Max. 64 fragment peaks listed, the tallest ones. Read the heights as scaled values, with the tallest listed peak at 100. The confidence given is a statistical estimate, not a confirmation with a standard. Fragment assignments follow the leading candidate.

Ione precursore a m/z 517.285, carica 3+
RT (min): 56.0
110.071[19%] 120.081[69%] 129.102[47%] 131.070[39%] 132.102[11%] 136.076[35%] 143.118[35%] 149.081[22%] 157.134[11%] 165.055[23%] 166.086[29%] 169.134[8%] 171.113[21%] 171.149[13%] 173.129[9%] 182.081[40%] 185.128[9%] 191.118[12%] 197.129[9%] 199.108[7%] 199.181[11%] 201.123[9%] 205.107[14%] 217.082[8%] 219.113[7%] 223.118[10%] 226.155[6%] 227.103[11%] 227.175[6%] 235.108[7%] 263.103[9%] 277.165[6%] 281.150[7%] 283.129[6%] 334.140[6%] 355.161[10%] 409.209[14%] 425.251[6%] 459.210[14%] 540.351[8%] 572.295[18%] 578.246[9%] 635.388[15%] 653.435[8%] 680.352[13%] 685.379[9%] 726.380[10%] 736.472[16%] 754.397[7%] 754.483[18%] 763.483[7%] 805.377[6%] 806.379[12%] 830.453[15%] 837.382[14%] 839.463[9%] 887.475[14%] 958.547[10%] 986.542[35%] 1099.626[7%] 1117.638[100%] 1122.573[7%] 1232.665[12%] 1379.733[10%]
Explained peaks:
imm. H: 110.07
imm. F: 120.08
y1: 132.10
a2: 143.12
b2: 171.11
int(AFD): 334.14
int(PEQ): 355.16
y4: 425.25
y6: 635.39
y7: 763.48
y10-H2O: 1099.63
y10: 1117.64
y11: 1232.67
y12: 1379.73
Peptide: VAFDPEQKPLHGVL
ID confidence: 99%
Share of listed intensity explained: 32%
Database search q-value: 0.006
From protein: Ribosomal RNA processing protein 1 homolog B (RRP1B, Q14684)
Protein positions: 713-726
Taxon: Homo sapiens

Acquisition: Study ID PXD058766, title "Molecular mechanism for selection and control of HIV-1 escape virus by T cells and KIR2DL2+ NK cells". The study covers Homo sapiens and Human immunodeficiency virus 1. Conditions of this sample: strain: CD4.221-C*12:02; material: B lymphoblastoid cells; treatment: HIV-1 NL4-3 PolV472A infection; genotype: virus Pol V472A mutant; time: 3 days post infection; extract: HLA class I peptides (W6/32 immunoprecipitation); fraction: even fraction pool. No protease step here; the peptides were measured undigested. The data come from Q Exactive HF.